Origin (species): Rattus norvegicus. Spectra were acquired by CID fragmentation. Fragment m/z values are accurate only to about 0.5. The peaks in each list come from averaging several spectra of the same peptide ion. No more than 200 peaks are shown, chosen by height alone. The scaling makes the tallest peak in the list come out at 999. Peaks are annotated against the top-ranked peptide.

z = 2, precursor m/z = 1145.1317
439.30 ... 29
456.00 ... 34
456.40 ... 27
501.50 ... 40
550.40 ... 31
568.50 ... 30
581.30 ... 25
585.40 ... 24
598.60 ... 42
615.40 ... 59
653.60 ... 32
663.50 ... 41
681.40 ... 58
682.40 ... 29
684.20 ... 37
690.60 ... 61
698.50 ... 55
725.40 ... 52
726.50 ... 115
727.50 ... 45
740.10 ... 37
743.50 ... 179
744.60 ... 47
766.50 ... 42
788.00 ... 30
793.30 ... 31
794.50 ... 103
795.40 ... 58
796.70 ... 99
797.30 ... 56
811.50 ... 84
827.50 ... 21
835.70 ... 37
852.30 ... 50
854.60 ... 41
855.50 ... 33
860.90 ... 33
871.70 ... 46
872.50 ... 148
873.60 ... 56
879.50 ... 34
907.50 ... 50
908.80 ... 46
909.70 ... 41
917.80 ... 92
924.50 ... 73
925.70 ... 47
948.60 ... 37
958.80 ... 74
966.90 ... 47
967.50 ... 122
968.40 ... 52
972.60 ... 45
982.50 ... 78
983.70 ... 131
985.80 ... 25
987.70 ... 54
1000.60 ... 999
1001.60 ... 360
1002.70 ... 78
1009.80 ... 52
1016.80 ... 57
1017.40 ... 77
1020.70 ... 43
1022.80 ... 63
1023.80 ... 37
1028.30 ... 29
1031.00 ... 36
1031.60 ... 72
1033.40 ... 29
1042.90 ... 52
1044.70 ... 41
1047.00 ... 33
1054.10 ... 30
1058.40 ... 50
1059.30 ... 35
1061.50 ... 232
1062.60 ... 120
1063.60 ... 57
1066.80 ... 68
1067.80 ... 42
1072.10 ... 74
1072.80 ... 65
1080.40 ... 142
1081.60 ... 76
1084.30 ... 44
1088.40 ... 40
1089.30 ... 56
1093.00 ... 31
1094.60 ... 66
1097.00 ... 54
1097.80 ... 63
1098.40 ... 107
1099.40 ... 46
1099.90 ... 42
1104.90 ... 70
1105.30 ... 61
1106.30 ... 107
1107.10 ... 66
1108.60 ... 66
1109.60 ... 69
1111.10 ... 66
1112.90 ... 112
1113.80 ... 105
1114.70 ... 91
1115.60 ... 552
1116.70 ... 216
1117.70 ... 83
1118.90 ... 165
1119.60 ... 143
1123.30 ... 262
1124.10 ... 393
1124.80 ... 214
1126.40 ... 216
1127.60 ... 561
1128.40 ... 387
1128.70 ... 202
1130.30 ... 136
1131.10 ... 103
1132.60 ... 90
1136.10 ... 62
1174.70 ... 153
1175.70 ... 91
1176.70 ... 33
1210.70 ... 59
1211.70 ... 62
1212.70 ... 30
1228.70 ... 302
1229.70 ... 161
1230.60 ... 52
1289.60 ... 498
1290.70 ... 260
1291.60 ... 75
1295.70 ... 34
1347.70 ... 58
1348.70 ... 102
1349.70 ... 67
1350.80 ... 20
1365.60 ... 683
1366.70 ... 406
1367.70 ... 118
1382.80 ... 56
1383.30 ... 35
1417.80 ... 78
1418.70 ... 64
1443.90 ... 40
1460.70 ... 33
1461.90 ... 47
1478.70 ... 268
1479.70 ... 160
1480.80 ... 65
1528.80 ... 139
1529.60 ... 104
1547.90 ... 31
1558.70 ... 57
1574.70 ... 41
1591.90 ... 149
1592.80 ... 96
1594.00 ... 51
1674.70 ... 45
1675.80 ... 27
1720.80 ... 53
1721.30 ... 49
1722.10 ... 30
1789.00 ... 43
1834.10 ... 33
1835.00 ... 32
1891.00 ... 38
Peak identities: b4-NH3 = 439.30, b4 = 456.40, y5 = 615.40, b6-NH3 = 681.40, b6-NH3 isotope = 682.40, b6 = 698.50, y6-H2O = 725.40, y6-NH3 = 726.50, y6-NH3 isotope = 727.50, y6 = 743.50, y6 isotope = 744.60, b7-NH3 = 794.50, b7-NH3 isotope = 795.40, y13++ = 796.70, b7 = 811.50, y7 = 872.50, y7 isotope = 873.60, b8-NH3 = 907.50, y15++ = 917.80, b8 = 924.50, y8 = 1000.60, y8 isotope = 1001.60, b9 = 1061.50, b9 isotope = 1062.60, y9 = 1115.60, y9 isotope = 1116.70, b10 = 1174.70, b10 isotope = 1175.70, y10-H2O = 1210.70, y10-NH3 = 1211.70, y10-NH3 isotope = 1212.70, y10 = 1228.70, y10 isotope = 1229.70, b11 = 1289.60, b11 isotope = 1290.70, y11-H2O = 1347.70, y11-NH3 = 1348.70, y11-NH3 isotope = 1349.70, y11 = 1365.60, y11 isotope = 1366.70, b12 = 1417.80, b12 isotope = 1418.70, y12 = 1478.70, y12 isotope = 1479.70, b13-H2O = 1528.80, y13 = 1591.90, y13 isotope = 1592.80, b15 = 1789.00, y15 = 1834.10, y15 isotope = 1835.00
Proposed sequence: INEVLELLHLDKEQNTKPR
Estimated confidence: 99%
Molecular formula: C100H169N29O32
Bonds covered: 11 of 18